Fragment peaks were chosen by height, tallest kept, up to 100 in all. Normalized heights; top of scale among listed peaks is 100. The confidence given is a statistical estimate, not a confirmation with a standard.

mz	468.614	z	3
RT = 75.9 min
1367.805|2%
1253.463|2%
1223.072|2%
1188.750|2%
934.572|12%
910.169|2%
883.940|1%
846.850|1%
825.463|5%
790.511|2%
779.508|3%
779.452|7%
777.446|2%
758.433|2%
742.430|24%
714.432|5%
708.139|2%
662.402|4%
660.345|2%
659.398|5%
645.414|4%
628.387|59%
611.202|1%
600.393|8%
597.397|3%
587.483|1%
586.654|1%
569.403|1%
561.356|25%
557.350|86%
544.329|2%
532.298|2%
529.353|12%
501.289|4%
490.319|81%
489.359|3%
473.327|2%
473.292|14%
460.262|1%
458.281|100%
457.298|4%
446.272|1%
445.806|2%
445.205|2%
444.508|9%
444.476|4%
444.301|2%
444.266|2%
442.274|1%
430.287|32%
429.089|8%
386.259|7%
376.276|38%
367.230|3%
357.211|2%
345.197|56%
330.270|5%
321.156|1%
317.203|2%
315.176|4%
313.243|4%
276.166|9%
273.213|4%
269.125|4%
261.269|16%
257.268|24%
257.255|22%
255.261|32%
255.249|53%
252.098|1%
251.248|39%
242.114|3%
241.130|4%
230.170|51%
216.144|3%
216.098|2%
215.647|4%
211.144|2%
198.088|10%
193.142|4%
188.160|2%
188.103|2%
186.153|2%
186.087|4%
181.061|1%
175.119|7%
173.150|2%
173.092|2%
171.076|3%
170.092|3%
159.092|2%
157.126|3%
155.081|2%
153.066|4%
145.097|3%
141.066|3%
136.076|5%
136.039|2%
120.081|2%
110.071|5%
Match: [+229.1629]-DIVANTANK[+229.1629]
Confidence in the match: high, 99%
Mods: a TMT 6/10/11-plex tag on the N-terminus and a TMT 6/10/11-plex tag on K9; Molecular formula: C55[13C]8H108N14[15N]2O19; Calculated monoisotopic mass: 1402.8186 Da; Order not shown by the fragments: none
Ions assigned: 145.10: internal-TA-CO; 155.08: internal-TA-H2O; 173.09: internal-TA; 186.09: internal-AN; 188.10: internal-NT-CO; 198.09: internal-NT-H2O; 216.10: internal-NT; 230.17: tag ion; 317.20: a1; 345.20: b1; 376.28: y1; 430.29: a2; 458.28: b2; 473.29: y2-NH3; 490.32: y2; 529.35: a3; 544.33: y3-NH3; 557.35: b3; 561.36: y3; 600.39: a4; 628.39: b4; 662.40: y4; 714.43: a5; 742.43: b5; 758.43: y5-H2O; 825.46: b6-H2O

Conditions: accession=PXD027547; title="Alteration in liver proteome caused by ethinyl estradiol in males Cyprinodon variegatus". The sample under study is from Cyprinodon variegatus. Conditions of this sample: run type: fraction series; material: liver; sex: male; TMT mix: 5 ethinyl estradiol 100 ng/L pools and 5 solvent control (DMSO) pools; time: 7 days exposure. enzyme=trypsin. The instrument was LTQ Orbitrap Elite.